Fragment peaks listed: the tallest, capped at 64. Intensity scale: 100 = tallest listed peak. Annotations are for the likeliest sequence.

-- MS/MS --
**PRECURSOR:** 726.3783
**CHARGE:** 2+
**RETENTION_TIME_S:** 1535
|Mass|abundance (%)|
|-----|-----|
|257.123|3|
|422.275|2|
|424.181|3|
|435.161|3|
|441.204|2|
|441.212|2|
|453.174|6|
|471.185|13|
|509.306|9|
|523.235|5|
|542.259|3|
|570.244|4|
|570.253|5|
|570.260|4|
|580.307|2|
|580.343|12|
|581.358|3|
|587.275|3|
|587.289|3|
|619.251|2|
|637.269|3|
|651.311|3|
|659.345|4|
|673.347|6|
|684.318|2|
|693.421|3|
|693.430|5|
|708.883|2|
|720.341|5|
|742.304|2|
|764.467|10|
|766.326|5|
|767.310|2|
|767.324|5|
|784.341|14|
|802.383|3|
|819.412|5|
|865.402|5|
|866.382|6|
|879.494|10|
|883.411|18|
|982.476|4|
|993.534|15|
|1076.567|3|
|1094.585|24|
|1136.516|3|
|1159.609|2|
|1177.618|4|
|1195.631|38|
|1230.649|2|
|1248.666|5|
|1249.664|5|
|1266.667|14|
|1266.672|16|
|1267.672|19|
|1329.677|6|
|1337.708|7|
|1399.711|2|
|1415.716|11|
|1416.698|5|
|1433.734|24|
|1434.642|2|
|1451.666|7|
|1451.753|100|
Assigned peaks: 257.123: b3, 422.275: y3, 441.212: b5-H2O, 509.306: y4, 580.343: y5, 693.430: y6, 742.304: b8-NH3, 764.467: y7, 879.494: y8, 993.534: y9, 1076.567: y10-H2O, 1094.585: y10, 1177.618: y11-H2O, 1195.631: y11, 1248.666: y12-H2O, 1249.664: y12-H2O isotope, 1266.667: y12, 1267.672: y12 isotope, 1337.708: y13, 1451.753: prec
Sequence: NAATTNDAIASFKK (very high, 99%)
Modifications: none
Molecular formula: C62H102N18O22
Calculated mass: 1450.7416 Da
Precursor error: +0.3 ppm
Intensity explained: 55%
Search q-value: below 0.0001

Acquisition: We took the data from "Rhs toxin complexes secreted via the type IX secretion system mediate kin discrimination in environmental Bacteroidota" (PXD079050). Sample: Chryseobacterium nematophagum. Recorded for this sample: material: culture supernatant (secreted proteins); genotype: wild type; time: overnight culture; extract: TCA precipitation. Protease used: trypsin. MS instrument: timsTOF HT.